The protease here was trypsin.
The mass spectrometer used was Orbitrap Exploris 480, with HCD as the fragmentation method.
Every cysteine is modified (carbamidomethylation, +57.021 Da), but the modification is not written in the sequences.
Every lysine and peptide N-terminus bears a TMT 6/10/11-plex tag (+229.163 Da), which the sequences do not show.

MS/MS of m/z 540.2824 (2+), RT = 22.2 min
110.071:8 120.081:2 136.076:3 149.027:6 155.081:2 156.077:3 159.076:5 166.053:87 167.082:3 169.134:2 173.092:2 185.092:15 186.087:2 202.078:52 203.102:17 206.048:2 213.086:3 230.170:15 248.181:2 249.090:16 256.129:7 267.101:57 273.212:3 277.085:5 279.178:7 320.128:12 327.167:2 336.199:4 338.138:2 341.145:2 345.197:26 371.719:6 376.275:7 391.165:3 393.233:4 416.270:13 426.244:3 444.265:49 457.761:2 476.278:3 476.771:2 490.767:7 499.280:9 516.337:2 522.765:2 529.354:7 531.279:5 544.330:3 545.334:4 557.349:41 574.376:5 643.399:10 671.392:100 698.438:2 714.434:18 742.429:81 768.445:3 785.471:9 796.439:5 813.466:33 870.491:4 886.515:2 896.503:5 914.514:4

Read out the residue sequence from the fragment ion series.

Converting the precursor at m/z 540.2824 (2+) to neutral mass gives 1078.550 Da.

y series (read from the C-terminus; start 19.018, water plus a proton):
y1 166.053: +147.035 = M(+15.99)
y2 267.101: +101.048 = T
y3 338.138: +71.037 = A
Going from the last y ion to the whole peptide (MH+): 741.42 = residues left unassigned

From the N-terminus, the b series, with one proton (1.007) as its origin:
b1 345.197: +344.190 = D with the terminal +229.16
b2 444.265: +99.068 = V
b3 557.349: +113.084 = L/I
b4 671.392: +114.043 = N
b5 742.429: +71.037 = A
b6 813.466: +71.037 = A
b7 914.514: +101.048 = T
MH+ less water exceeds the last b ion by 147.03, corresponding to M(+15.99)

Matched to DVINAATM(+15.99), 1078.553 Da calc. The mass differences alone cannot distinguish L from I.

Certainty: confident
Fragment assignments:
155.08  int AT-H2O
166.05  y1
173.09  int AT
186.09  int NA
203.10  y2-CH4SO
230.17  tag ion
249.09  y2-H2O
267.10  y2
320.13  y3-H2O
338.14  y3
345.20  b1
391.17  y4-H2O
416.27  a2
444.27  b2
529.35  a3
531.28  p-H2O++
557.35  b3
643.40  a4
671.39  b4
714.43  a5
742.43  b5
785.47  a6
796.44  b6-NH3
813.47  b6
886.52  a7
896.50  b7-H2O
914.51  b7